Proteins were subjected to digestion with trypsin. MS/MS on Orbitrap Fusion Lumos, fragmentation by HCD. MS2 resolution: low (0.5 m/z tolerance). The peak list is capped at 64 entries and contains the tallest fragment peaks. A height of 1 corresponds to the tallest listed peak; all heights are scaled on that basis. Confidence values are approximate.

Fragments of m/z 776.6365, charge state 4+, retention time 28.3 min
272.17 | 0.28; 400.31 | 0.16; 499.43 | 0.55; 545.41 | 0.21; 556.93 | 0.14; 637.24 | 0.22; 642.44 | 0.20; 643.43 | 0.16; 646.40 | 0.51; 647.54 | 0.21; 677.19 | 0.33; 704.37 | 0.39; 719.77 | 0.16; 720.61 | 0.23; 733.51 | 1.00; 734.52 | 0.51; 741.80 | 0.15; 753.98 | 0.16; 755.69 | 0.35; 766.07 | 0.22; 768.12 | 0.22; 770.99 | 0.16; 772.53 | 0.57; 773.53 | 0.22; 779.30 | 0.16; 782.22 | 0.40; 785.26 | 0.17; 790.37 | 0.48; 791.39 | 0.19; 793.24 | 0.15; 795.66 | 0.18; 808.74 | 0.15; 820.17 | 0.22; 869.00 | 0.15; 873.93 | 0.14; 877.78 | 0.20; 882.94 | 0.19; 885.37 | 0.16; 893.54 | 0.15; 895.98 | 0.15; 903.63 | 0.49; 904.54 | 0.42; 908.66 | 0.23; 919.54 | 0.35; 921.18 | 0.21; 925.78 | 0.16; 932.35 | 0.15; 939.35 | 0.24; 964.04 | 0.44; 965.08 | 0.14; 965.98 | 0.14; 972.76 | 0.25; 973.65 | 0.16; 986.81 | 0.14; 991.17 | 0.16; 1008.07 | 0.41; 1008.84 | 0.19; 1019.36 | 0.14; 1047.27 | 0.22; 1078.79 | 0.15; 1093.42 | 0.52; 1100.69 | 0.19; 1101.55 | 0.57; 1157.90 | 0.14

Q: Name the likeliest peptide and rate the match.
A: KYQGAEILWAQEEHKNMGAWSFVQPR
Confidence: 0.99

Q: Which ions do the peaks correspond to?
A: y2 (272.17) | y3 (400.31) | y4 (499.43) | y5 (646.40) | y6 (733.51) | y7 (919.54) | y13^2+ (779.30) | y15^2+ (908.66) | y16^2+ (972.76) | y17^2+ (1008.07) | y19^2+ (1157.90) | b6 (677.19) | b7 (790.37) | b8 (903.63) | b9^2+ (545.41) | b19^2+ (1093.42) | y5 M+1 (647.54) | y6 M+1 (734.52) | b7 M+1 (791.39)

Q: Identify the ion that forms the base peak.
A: What appears at m/z 733.51 is y6, namely the last 6 residues (SFVQPR), charge 1+.

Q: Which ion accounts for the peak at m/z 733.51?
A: m/z 733.51 is assigned as y6, that is, the last 6 residues (SFVQPR), charge 1+.

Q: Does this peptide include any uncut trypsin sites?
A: 2, C-terminal to K1 and K15.

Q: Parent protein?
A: 2-oxoglutarate dehydrogenase, mitochondrial (ogdh-1, O61199), residues 949 to 974.